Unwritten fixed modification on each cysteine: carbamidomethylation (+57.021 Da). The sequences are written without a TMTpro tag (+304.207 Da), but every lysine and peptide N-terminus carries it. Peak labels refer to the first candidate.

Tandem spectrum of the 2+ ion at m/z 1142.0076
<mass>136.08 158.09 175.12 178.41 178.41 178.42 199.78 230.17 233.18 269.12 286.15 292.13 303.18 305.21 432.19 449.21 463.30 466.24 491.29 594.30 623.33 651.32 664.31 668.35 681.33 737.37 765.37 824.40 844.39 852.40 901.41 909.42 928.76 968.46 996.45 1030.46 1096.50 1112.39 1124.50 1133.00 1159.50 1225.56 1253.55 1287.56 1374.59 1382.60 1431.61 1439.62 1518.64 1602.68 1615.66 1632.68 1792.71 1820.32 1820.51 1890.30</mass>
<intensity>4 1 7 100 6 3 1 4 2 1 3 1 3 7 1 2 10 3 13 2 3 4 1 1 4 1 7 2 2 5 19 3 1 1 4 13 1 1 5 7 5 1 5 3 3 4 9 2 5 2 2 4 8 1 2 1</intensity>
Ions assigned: y1 +R at 175.12 | y2 +Q at 303.18 | y3 +Y at 466.24 | y4 +Q at 594.30 | y5 +S at 681.33 | y6 +Y at 844.39 | y7 +G at 901.41 | y8 +E at 1030.46 | y9 +E at 1159.50 | y10 +Q at 1287.56 | y11 +S at 1374.59 | y12 +G at 1431.61 | y13 +S at 1518.64 | y14 +N at 1632.68 | y15 +C at 1792.71 | b1 +W at 491.29 | b2 +C at 651.32 | b3 +N at 765.37 | b4 +S at 852.40 | b5 +G at 909.42 | b6 +S at 996.45 | b7 +Q at 1124.50 | b8 +E at 1253.55 | b9 +E at 1382.60 | b10 +G at 1439.62 | b11 +Y at 1602.68 | y1-NH3 at 158.09 | y2-NH3 at 286.15 | y3-NH3 at 449.21 | y5-NH3 at 664.31 | y14-NH3 at 1615.66 | a1 at 463.30 | a2 at 623.33 | a3 at 737.37 | a4 at 824.40 | a6 at 968.46 | a8 at 1225.56 | p-H2O++ at 1133.00 | QY internal at 292.13 | immonium Y at 136.08 | whole tag at 305.21
Candidate sequences:
1. WCNSGSQEEGYSQYQR - 99%
Mods: only the fixed ones
Molecular formula: C90[13C]7H140N26[15N]2O34S
Precursor error: +1.0 ppm
Share of listed intensity explained: 60%
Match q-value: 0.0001
From protein: THO complex subunit 7 (THOC7, Q6I9Y2)
Protein positions: 37-52
Observed mass: 2282.001 Da
Residues whose order the peaks leave open: none

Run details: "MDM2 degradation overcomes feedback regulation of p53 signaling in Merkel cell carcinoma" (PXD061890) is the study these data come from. Sample: Homo sapiens. The enzyme used for digestion was trypsin. MS instrument: Orbitrap Fusion Lumos | fragmentation: HCD.